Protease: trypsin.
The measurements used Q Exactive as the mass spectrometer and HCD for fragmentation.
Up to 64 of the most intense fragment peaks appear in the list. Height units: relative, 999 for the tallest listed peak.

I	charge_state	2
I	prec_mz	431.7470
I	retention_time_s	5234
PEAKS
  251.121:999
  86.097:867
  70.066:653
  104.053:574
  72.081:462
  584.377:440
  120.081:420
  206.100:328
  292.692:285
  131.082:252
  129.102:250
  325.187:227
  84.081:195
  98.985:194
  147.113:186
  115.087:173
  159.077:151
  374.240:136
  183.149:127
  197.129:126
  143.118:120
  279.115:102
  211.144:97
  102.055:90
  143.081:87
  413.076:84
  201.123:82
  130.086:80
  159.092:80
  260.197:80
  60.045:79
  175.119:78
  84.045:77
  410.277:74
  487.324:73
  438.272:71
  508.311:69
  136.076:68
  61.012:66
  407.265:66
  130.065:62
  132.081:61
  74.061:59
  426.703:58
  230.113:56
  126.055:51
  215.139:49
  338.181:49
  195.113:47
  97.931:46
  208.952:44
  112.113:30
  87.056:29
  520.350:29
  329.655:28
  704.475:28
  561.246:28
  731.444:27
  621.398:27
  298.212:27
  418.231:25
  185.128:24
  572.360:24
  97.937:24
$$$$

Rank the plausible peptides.
MFPLNLK
P(correct): 99%

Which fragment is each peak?
70.066 -> immonium P; 84.081 -> immonium K-NH3; 86.097 -> immonium L/I; 87.056 -> immonium N; 104.053 -> immonium M; 120.081 -> immonium F; 129.102 -> y1-H2O; 130.086 -> y1-NH3; 147.113 -> y1; 183.149 -> internal PL-CO; 211.144 -> internal PL; 251.121 -> a2; 260.197 -> y2; 279.115 -> b2; 292.692 -> y5++; 325.187 -> internal PLN; 374.240 -> y3; 438.272 -> internal PLNL; 487.324 -> y4; 584.377 -> y5; 731.444 -> y6

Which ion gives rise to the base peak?
The ion a2 accounts for m/z 251.121: the first 2 residues (MF), charge 1+, minus CO.

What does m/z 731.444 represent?
The ion observed at m/z 731.444 is y6. It represents the last 6 residues (FPLNLK), charge 1+.